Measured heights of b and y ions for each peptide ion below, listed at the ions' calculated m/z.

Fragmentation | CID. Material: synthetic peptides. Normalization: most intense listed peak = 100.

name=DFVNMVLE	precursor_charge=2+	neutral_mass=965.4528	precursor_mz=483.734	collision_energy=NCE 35
m/z | Intensität | Zuordnung
--- | --- | ---
148.060 | 13 | y1
261.145 | 13 | y2
263.103 | 26 | b2
360.213 | 3 | y3
476.214 | 1 | b4
704.365 | 100 | y6
706.323 | 9 | b6
819.407 | 30 | b7

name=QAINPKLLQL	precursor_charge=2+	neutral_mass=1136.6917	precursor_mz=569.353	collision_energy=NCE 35
m/z | Intensität | Zuordnung
--- | --- | ---
200.103 | 11 | b2
260.160 | 20 | y2
313.187 | 26 | b3
326.692 | 1 | b6++
356.242 | 4 | y6++
373.245 | 10 | y3
383.235 | 2 | b7++
413.263 | 12 | y7++
427.230 | 22 | b4
439.777 | 10 | b8++
469.805 | 14 | y8++
486.329 | 32 | y4
503.806 | 78 | b9++
505.324 | 3 | y9++
524.283 | 8 | b5
614.424 | 7 | y5
652.378 | 3 | b6
711.476 | 100 | y6
765.462 | 6 | b7
825.519 | 57 | y7
878.546 | 32 | b8
938.603 | 33 | y8
1006.604 | 5 | b9
1009.640 | 2 | y9

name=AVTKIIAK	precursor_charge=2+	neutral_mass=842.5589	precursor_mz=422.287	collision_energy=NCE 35
m/z | Intensität | Zuordnung
--- | --- | ---
147.113 | 8 | y1
171.113 | 18 | b2
200.631 | 3 | b4++
218.150 | 8 | y2
272.160 | 4 | b3
331.234 | 6 | y3
337.234 | 66 | y6++
386.768 | 20 | y7++
400.255 | 3 | b4
444.318 | 17 | y4
513.340 | 6 | b5
572.413 | 14 | y5
626.424 | 10 | b6
673.461 | 100 | y6
697.461 | 17 | b7
772.529 | 1 | y7

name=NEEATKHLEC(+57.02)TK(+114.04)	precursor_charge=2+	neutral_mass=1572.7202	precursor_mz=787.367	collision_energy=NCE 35
m/z | Intensität | Zuordnung
--- | --- | ---
244.093 | 6 | b2
261.156 | 25 | y1
362.203 | 37 | y2
373.135 | 18 | b3
444.173 | 6 | b4
522.234 | 29 | y3
526.754 | 9 | b9++
545.220 | 10 | b5
565.785 | 1 | y8++
601.303 | 9 | y9++
606.769 | 2 | b10++
651.277 | 14 | y4
657.293 | 22 | b11++
665.825 | 35 | y10++
673.315 | 7 | b6
730.346 | 100 | y11++
764.361 | 25 | y5
810.374 | 3 | b7
901.420 | 61 | y6
923.458 | 64 | b8
1029.515 | 23 | y7
1052.501 | 68 | b9
1130.562 | 31 | y8
1201.599 | 19 | y9
1212.531 | 25 | b10
1313.579 | 24 | b11
1330.642 | 4 | y10

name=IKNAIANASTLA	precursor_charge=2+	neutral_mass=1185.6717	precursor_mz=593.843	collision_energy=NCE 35
m/z | Intensität | Zuordnung
--- | --- | ---
203.139 | 8 | y2
242.186 | 5 | b2
304.187 | 3 | y3
356.229 | 5 | b3
391.219 | 8 | y4
398.737 | 2 | b8++
427.266 | 20 | b4
442.253 | 2 | b9++
462.256 | 10 | y5
492.777 | 22 | b10++
537.301 | 5 | y11++
540.350 | 100 | b5
549.319 | 43 | b11++
576.299 | 43 | y6
611.388 | 27 | b6
647.336 | 41 | y7
725.430 | 18 | b7
760.420 | 10 | y8
796.468 | 22 | b8
831.457 | 2 | y9
883.500 | 14 | b9
945.500 | 7 | y10
984.547 | 45 | b10
1073.595 | 2 | y11